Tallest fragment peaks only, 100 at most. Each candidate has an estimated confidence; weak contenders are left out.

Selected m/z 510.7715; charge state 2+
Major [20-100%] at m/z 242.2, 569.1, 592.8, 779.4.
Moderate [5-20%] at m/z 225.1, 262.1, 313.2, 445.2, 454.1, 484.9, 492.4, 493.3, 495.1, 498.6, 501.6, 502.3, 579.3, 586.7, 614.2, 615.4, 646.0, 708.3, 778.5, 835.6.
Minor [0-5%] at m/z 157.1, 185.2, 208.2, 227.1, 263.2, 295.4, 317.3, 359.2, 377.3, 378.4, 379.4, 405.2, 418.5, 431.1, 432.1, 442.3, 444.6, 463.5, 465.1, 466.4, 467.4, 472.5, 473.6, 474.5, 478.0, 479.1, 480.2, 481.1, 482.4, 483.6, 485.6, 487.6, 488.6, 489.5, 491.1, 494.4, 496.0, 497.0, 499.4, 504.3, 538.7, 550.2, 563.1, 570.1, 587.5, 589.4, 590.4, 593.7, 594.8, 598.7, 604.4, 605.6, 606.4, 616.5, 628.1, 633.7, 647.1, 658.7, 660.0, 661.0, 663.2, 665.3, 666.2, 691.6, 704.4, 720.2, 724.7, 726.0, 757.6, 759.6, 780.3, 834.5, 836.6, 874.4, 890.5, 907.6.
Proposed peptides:
1) LQAQ(+0.98)FDAVK: 0.99
Modifications: deamidation on Q4
Molecular formula: C46H73N11O15
Mass error: -0.3 ppm
Matched intensity: 33%
Taxon: Staphylococcus aureus
Precursor neutral mass: 1019.528 Da
Residues whose order the peaks leave open: L1-Q2, A7-V8
Matched peaks: 317.3 [y3], 579.3 [y5], 708.3 [y6], 779.4 [y7], 242.2 [b2], 313.2 [b3], 442.3 [b4], 589.4 [b5], 874.4 [b8], 890.5 [y8-NH3], 225.1 [b2-NH3], 501.6 [parent-H2O 2+], 590.4 [b5 isotope], 780.3 [y7 isotope]

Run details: Material from Staphylococcus aureus subsp. aureus str. Newman was analysed. Recorded for this sample: strain: Newman; material: cells; medium: chemically defined medium without methionine; treatment: methionine addition after methionine deprivation; dose: 10 mM methionine; time: 240 min after methionine addition; method: Orbitrap Elite, label-free. The digestion used trypsin. The spectra were recorded with CID fragmentation. Fragments were measured at unit resolution, so match them within 0.5 m/z.